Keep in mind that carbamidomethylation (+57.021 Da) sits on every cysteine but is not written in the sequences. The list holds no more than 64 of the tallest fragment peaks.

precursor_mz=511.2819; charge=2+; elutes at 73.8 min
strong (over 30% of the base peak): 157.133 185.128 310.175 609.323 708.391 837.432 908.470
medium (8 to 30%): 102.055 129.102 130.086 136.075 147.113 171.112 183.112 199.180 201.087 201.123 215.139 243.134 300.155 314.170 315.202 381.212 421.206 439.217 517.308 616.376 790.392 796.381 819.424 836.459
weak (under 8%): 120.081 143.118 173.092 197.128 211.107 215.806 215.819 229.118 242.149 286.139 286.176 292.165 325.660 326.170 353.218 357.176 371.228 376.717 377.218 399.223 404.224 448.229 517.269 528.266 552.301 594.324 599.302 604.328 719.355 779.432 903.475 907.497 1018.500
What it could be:
1. LAEVGLEYK | 99%
Mods: none | Chemical formula: C47H76N10O15 | Calculated monoisotopic mass: 1020.5492 Da | Share of listed intensity explained: 77% | Order taken from the database: none
What each peak is:
m/z 102.055: imm(E)
m/z 129.102: y1-H2O
m/z 130.086: y1-NH3
m/z 136.075: imm(Y)
m/z 143.118: internal-GL-CO
m/z 147.113: y1
m/z 157.133: a2
m/z 171.112: internal-GL
m/z 173.092: internal-AE-CO
m/z 185.128: b2
m/z 201.087: internal-AE
m/z 201.123: internal-EV-CO
m/z 211.107: internal-EV-H2O
m/z 215.139: internal-LE-CO
m/z 229.118: internal-EV
m/z 243.134: internal-LE
m/z 286.139: internal-EVG
m/z 286.176: a3
m/z 292.165: y2-H2O
m/z 300.155: internal-AEV
m/z 310.175: y2
m/z 314.170: b3
m/z 357.176: internal-AEVG
m/z 399.223: internal-EVGL
m/z 421.206: y3-H2O
m/z 439.217: y3
m/z 552.301: y4
m/z 609.323: y5
m/z 708.391: y6
m/z 819.424: y7-H2O
m/z 837.432: y7
m/z 908.470: y8

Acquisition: Recorded for this sample: organism: microbial mat metagenome (Epsilon- and Gammaproteobacteria); material: filamentous microbial biofilm; setting: shallow-water marine gas vent, about 3 m depth; extract: total protein, Laemmli buffer and urea, in-gel trypsin digest; method: label-free nanoLC-MS/MS, C18, Q Exactive HF, data-dependent acquisition. The peptides come from proteins digested with trypsin.